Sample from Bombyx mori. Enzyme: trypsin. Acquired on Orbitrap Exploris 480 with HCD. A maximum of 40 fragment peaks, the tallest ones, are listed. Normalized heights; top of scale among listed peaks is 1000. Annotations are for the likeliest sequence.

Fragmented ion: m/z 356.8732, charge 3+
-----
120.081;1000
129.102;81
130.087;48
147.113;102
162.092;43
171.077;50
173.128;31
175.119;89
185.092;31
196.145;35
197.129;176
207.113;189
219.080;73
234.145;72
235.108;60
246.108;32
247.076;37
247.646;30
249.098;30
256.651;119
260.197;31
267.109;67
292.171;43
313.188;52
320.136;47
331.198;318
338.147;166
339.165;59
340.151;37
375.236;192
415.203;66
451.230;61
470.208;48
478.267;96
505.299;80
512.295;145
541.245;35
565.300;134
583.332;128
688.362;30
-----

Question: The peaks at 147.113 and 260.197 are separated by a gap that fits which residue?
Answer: The two peaks differ by 113.084; this matches leucine or isoleucine (L/I), residue mass 113.084.

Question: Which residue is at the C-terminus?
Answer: It is lysine (K).

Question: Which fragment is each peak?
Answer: 147.113: y1+; 260.197: y2+; 505.299: y5+; 267.109: b2+; 338.147: b3+; 451.230: b4+; 129.102: y1-H2O+; 130.087: y1-NH3+; 249.098: b2-H2O+; 320.136: b3-H2O+

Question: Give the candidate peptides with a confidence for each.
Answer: EHALISGTIK
ID confidence: firm

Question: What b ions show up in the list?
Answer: b2, b3 and b4.

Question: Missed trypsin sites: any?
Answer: None.

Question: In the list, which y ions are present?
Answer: y1, y2 and y5.